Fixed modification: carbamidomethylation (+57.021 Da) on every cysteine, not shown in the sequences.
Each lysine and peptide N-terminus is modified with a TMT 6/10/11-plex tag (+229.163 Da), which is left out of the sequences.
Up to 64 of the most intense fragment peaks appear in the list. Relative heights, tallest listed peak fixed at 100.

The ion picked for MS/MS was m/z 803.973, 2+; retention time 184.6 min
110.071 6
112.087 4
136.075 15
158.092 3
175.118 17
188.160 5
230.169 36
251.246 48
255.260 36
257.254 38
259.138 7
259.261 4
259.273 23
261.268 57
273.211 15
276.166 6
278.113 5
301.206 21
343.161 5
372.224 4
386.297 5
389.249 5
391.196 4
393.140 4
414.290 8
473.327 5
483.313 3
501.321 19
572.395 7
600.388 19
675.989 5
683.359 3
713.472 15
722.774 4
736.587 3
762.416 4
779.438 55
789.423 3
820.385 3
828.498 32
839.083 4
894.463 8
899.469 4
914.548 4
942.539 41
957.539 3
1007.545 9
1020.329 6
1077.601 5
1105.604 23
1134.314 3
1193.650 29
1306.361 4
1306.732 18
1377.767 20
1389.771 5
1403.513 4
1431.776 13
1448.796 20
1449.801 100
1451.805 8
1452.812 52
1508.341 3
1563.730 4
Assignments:
- y6, 779.44
- b7, 942.54
- tag ion, 230.17
- b6, 828.50
- y10, 1193.65
- b8, 1105.60
- b1, 301.21
- b3, 501.32
- b4, 600.39
- y11, 1306.73
- y1, 175.12
- imm Y, 136.08
- a1, 273.21
- b5, 713.47
- y8, 1007.55
- y7, 894.46
- b2, 414.29
- y2-NH3, 259.14
- a4, 572.40
- y2, 276.17
- a3, 473.33
- int. LDN, 343.16
- int. NY, 278.11
- a2, 386.30
- y3, 389.25
- y3-NH3, 372.22
- int. DNY, 393.14
- a7, 914.55
- y6-NH3, 762.42
- int. NYL, 391.20
- imm R-NH3, 112.09
- b3-H2O, 483.31
- y1-NH3, 158.09
Peptide call: ALSVLDNYLLTR [confident, 99%]
Modifications: only the fixed ones; Calculated monoisotopic mass: 1605.9293 Da; Explained intensity: 48%; Cleavages seen: 11 of 11; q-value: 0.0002; From protein: Elongation factor 1-gamma (MGAL_10B038562, A0A8B6FH66); Protein positions: 134-145; Precursor neutral mass: 1605.931 Da; Order not fixed by the main ion series: none

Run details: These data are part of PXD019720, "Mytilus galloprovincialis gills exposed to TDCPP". This sample is of Mytilus galloprovincialis origin. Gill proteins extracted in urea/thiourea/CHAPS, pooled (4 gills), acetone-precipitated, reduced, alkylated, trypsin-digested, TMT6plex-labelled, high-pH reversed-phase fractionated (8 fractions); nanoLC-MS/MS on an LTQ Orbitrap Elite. The sample: run type: fraction series; material: gills; mixed conditions: control, solvent control (acetone) and TDCPP 10 µg/L at 7 and 28 days; extract: high pH reversed-phase peptide fraction; fraction: fraction 7. The digesting enzyme was trypsin. Mass spectrometer used: LTQ Orbitrap Elite.